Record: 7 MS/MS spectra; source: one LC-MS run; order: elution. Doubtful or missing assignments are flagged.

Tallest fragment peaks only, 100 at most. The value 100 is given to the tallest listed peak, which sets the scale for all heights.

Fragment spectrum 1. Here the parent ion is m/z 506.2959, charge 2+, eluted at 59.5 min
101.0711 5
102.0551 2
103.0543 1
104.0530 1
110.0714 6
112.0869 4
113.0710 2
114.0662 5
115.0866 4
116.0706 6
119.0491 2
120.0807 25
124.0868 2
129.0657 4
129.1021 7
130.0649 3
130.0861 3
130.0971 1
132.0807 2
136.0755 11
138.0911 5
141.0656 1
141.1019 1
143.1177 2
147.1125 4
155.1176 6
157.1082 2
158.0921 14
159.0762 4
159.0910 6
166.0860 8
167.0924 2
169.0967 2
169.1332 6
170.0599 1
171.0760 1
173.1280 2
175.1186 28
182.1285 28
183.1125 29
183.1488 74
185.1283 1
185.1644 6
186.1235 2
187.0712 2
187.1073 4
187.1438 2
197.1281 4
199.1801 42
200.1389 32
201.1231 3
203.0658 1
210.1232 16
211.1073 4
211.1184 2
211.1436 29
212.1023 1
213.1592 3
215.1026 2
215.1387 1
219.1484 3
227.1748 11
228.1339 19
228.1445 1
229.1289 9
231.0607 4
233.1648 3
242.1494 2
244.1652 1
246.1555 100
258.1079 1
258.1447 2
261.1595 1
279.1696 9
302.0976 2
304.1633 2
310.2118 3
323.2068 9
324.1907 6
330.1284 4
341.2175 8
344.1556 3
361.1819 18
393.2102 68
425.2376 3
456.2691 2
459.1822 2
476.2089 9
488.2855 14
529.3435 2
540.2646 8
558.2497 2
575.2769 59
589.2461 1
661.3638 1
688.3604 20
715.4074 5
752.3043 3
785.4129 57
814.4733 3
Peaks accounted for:
y1 +R 175.12
y2 +A 246.16
y3 +D 361.18
y4 +D 476.21
y5 +V 575.28
y6 +I 688.36
y7 +P 785.41
y7++ 393.21
b2 +II 227.17
y1-H2O 157.11
y1-NH3 158.09
y2-H2O 228.14
y2-NH3 229.13
y3-NH3 344.16
y4-NH3 459.18
y5-NH3 558.25
a2 199.18
int DA-CO 159.08
int IP-CO 183.15
int IV-CO 185.16
int DA 187.07
int VD-CO 187.11
int DD-CO 203.07
int IP 211.14
int IV 213.16
int VD 215.10
int DD 231.06
int DDA 302.10
int PIV 310.21
int VDD 330.13
int PIVD 425.24
int PIVDD 540.26
imm R-NH3 112.09
Possible sequences:
#1 IIPIVDDAR | 0.99

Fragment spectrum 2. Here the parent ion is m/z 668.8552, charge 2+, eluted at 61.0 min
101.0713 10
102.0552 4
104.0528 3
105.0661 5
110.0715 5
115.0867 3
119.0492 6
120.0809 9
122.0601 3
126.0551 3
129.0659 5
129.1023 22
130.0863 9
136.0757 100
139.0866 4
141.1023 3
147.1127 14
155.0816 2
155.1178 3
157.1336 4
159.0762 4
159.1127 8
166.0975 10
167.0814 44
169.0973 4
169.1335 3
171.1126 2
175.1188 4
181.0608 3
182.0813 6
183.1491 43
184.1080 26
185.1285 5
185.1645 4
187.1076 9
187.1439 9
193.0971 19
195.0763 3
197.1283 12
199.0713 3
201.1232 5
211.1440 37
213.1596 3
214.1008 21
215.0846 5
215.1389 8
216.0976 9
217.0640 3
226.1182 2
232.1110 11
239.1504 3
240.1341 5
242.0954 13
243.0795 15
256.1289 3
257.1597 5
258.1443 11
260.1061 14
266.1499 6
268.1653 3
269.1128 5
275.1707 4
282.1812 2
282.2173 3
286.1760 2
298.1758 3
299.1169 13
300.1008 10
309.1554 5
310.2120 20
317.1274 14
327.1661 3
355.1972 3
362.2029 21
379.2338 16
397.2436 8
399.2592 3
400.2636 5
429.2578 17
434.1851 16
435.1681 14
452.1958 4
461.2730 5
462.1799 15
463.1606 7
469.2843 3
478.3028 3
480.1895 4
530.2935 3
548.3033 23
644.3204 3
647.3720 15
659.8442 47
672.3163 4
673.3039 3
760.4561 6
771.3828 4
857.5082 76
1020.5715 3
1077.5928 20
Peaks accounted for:
y1 +K 147.11
y2 +Q 275.17
y3 +S 362.20
y4 +V 461.27
y5 +S 548.30
y6 +V 647.37
y7 +L 760.46
y8 +P 857.51
y8++ 429.26
y9 +Y 1020.57
y10 +G 1077.59
b2 +QM 260.11
b3 +G 317.13
b4 +Y 480.19
y1-H2O 129.10
y1-NH3 130.09
y2-H2O 257.16
y2-NH3 258.14
y5-H2O 530.29
b2-H2O 242.10
b2-NH3 243.08
b3-H2O 299.12
b3-NH3 300.10
b4-H2O 462.18
b4-NH3 463.16
b6-H2O 672.32
b6-NH3 673.30
b7-H2O 771.38
a1 101.07
a2 232.11
a4 452.20
precursor-H2O++ 659.84
int VS-CO 159.11
int VS-H2O 169.10
int PL-CO 183.15
int LV-CO 185.16
int VS 187.11
int PL 211.14
int LV 213.16
int SQ 216.10
int VSV-H2O 268.17
int VSV 286.18
int PLV 310.21
int PLVS 397.24
int LVSV 399.26
imm M 104.05
imm Y 136.08
Possible sequences:
#1 QMGYPLVSVSQK | 0.90

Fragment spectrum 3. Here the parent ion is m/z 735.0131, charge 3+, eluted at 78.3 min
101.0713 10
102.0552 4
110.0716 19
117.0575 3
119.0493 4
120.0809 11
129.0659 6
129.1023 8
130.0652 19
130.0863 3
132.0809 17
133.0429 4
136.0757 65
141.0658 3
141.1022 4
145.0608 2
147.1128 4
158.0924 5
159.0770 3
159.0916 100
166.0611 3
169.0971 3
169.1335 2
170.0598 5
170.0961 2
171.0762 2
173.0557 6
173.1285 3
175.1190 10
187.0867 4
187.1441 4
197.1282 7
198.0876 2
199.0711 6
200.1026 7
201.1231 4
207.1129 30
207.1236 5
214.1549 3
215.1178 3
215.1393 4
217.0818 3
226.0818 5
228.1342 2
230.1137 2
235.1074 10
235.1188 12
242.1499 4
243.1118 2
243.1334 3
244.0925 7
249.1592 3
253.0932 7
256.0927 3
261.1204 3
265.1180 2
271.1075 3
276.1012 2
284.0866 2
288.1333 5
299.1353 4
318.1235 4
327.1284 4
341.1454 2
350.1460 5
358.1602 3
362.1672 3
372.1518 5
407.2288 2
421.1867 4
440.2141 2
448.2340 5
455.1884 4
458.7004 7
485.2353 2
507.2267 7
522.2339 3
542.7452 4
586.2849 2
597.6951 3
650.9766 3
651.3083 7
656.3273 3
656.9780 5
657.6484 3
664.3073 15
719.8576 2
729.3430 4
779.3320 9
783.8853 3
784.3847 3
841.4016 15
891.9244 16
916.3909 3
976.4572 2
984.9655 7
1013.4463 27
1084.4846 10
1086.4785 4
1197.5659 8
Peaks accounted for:
y1 +R 175.12
y3 +IC[+57.0215] 448.23
y5 +SE 664.31
y6 +D 779.33
y7 +H 916.39
y7++ 458.70
y8 +P 1013.45
y8++ 507.23
y9 +A 1084.48
y9++ 542.75
y10 +L 1197.57
y12++ +QI 719.86
y14++ +GA 783.89
y15++ +N[+0.9840] 841.40
y16++ +T 891.92
y17++ +W 984.97
y17+++ 656.98
b2 +AY 235.11
b3 +W 421.19
b4 +T 522.23
y1-NH3 158.09
y2-NH3 318.12
y17-NH3++ 976.46
a2 207.11
precursor-NH3+++ 729.34
int GA 129.07
int AP-CO 141.10
int N[+0.9840]G-CO 145.06
int AP 169.10
int N[+0.9840]G 173.06
int TN[+0.9840]-H2O 199.07
int AQ 200.10
int PH-CO 207.12
int QI-CO 214.15
int EI-CO 215.14
int TN[+0.9840] 217.08
int PH 235.12
int QI 242.15
int EI 243.13
int N[+0.9840]GA 244.09
int HD 253.09
int WT 288.13
int PHD 350.15
int N[+0.9840]GAQ 372.15
imm Q 101.07
imm E 102.06
imm H 110.07
imm C(cam) 133.04
imm Y 136.08
imm W 159.09
y14++ isotope 784.38
Possible sequences:
#1 AYWTN[+0.9840]GAQILAPHDSEIC[+57.0215]R | 0.95

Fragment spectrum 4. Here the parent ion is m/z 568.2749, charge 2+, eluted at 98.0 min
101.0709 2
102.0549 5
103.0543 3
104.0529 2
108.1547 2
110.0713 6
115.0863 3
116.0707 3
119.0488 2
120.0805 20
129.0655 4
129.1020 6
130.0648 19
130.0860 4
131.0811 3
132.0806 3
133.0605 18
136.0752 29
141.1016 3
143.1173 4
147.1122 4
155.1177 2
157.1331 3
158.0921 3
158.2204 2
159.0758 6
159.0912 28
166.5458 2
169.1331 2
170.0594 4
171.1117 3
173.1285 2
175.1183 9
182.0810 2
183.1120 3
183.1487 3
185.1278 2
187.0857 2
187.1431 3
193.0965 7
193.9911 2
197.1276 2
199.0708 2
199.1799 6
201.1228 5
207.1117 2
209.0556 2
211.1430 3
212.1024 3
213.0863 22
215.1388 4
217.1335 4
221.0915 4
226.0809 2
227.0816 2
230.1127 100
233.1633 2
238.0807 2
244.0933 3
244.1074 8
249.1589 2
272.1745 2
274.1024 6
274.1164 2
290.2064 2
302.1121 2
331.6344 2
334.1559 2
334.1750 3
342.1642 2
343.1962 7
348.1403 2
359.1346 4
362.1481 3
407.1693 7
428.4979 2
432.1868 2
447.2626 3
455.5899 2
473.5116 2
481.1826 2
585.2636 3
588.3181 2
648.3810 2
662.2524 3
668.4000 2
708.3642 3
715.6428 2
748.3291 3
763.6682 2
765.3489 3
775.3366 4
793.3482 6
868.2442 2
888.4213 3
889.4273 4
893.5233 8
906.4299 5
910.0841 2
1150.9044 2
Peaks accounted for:
y1 +N 133.06
y2 +P 230.11
y3 +L 343.20
b2 +TG 159.08
b3 +D 274.10
b7 793.35
b8 +L 906.43
y2-H2O 212.10
y2-NH3 213.09
b6-H2O 662.25
b7-H2O 775.34
b8-H2O 888.42
a2 131.08
a7 765.35
int LP-CO 183.15
int GY-CO 193.10
int LP 211.14
int GY 221.09
int WG 244.11
int DW-CO 274.12
int DW 302.11
int GYL 334.18
int GDW 359.13
int WGY 407.17
imm Y 136.08
imm W 159.09
Possible sequences:
#1 TGDWGYLLPN | 0.99

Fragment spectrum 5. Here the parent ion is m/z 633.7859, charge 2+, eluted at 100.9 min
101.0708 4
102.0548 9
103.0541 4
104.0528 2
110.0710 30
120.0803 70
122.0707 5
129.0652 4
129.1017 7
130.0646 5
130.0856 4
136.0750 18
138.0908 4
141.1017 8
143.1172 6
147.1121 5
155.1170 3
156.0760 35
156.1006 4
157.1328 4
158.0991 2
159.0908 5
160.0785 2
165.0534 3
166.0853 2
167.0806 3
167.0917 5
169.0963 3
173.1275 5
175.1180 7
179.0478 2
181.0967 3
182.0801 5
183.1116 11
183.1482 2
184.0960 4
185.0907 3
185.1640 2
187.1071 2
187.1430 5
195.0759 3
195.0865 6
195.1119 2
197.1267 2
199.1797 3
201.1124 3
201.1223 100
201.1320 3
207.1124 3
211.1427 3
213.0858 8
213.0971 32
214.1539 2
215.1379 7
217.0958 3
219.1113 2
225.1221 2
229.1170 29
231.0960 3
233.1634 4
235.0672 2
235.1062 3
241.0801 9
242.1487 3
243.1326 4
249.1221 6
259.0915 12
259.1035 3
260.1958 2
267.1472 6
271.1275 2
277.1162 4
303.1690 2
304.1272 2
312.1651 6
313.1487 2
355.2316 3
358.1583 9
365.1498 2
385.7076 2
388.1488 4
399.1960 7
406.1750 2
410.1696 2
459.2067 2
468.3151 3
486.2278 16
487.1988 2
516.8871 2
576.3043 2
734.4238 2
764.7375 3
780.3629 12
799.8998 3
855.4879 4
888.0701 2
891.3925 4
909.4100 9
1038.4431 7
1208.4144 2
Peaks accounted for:
y1 +H 156.08
y2 +G 213.10
y3 +V 312.17
y4 +S 399.20
y5 +S 486.23
y7 +FF 780.36
y8 +E 909.41
y9 +E 1038.44
b2 +DL 229.12
b3 +E 358.16
b4 +E 487.20
y2-H2O 195.09
y8-H2O 891.39
a2 201.12
a4 459.21
int SV-H2O 169.10
int SV 187.11
int FS-CO 207.11
int LE-CO 215.14
int FS-H2O 217.10
int LE-H2O 225.12
int EE-CO 231.10
int FS 235.11
int EE-H2O 241.08
int LE 243.13
int EF-CO 249.12
int EE 259.09
int EF 277.12
imm E 102.05
imm H 110.07
imm F 120.08
Possible sequences:
#1 DLEEFFSSVGH | 0.99

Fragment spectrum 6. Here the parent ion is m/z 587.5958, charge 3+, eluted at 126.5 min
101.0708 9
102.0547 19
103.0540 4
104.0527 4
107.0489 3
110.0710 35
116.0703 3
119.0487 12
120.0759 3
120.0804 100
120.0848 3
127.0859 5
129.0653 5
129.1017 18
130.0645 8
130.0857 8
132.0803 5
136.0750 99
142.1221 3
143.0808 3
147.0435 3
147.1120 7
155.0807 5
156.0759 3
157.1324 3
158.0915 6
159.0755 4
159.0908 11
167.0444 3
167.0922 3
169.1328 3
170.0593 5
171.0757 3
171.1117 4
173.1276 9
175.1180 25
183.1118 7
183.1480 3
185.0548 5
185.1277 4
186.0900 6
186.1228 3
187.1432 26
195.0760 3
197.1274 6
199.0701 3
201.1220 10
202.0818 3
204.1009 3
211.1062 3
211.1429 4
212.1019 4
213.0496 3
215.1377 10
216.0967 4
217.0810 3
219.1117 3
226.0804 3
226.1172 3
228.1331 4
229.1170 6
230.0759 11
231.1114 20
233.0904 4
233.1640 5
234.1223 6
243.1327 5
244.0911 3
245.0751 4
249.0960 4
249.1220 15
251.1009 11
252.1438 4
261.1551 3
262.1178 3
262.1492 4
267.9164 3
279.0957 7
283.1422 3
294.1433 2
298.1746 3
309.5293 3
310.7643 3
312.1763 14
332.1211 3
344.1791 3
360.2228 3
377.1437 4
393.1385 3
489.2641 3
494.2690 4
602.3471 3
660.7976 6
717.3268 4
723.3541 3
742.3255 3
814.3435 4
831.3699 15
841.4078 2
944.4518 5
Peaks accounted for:
y1 +R 175.12
y2 +H 312.18
y5 +EFE 717.33
y6 +N 831.37
y7 +I 944.45
y10++ +DNF 660.80
y11++ +Y 742.33
y1-NH3 158.09
y6-NH3 814.34
a1 102.05
a2 249.12
int DN-CO 202.08
int NE-CO 216.10
int NE-H2O 226.08
int IN 228.13
int DN 230.08
int NF-CO 234.12
int NE 244.09
int YD-CO 251.10
int NF 262.12
int YD 279.10
int DNF 377.14
int YDN 393.14
imm H 110.07
imm F 120.08
imm Y 136.08
Possible sequences:
#1 EFYDNFINEFEHR isolated at M+1 | 0.80

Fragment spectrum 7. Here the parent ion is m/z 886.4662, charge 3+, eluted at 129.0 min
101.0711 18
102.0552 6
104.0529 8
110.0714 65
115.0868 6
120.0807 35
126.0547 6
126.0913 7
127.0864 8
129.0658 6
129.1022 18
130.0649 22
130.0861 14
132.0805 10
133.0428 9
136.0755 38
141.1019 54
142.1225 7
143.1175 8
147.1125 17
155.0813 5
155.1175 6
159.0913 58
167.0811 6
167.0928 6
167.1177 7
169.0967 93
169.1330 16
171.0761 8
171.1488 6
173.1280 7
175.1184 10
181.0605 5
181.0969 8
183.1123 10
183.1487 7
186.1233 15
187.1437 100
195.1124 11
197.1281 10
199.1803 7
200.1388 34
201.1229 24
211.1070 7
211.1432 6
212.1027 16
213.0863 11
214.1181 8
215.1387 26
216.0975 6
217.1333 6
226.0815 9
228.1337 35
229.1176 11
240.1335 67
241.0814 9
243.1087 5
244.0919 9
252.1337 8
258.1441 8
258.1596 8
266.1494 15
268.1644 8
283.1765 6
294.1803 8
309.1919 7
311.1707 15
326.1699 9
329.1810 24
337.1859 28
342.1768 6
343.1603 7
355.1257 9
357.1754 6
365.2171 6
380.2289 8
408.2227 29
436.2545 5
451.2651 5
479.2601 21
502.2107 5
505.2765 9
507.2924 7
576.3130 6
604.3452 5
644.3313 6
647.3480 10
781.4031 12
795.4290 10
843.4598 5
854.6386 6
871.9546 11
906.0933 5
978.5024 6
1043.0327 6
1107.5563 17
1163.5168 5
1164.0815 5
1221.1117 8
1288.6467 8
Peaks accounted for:
y1 +K 147.11
y4 +NIM 505.28
y11++ 644.33
y15++ 871.95
y17++ +NV 978.50
y18++ +E 1043.03
y19++ +E 1107.56
y20++ +I 1164.08
y21++ +N 1221.11
b2 +TI 215.14
b3 +N 329.18
y1-H2O 129.10
y1-NH3 130.09
b2-H2O 197.13
b3-H2O 311.17
a2 187.14
int N[+0.9840]LP 326.17
int ENV 343.16
int NIE 357.18
imm Q 101.07
imm E 102.06
imm M 104.05
imm H 110.07
imm Y 136.08
Possible sequences:
#1 TINIEENVVQN[+0.9840]LPNYHSAINIMK isolated at M+2 | 0.20
#2 TINIEENVVQNLPN[+0.9840]YHSAINIMK isolated at M+2 | 0.10
#3 TINIEENVVQ[+0.9840]NLPNYHSAINIMK isolated at M+2 | 0.05
#4 TINIEEN[+0.9840]VVQNLPNYHSAINIMK isolated at M+2 | 0.05

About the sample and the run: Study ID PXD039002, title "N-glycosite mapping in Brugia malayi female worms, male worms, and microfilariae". The sample derives from Brugia malayi. Conditions of this sample: material: microfilariae; time: microfilariae; treatment: PNGase F deglycosylation in 18O water; extract: total tryptic peptides (no enrichment). Peptides were produced with trypsin as the protease. Acquisition: HCD on Q Exactive.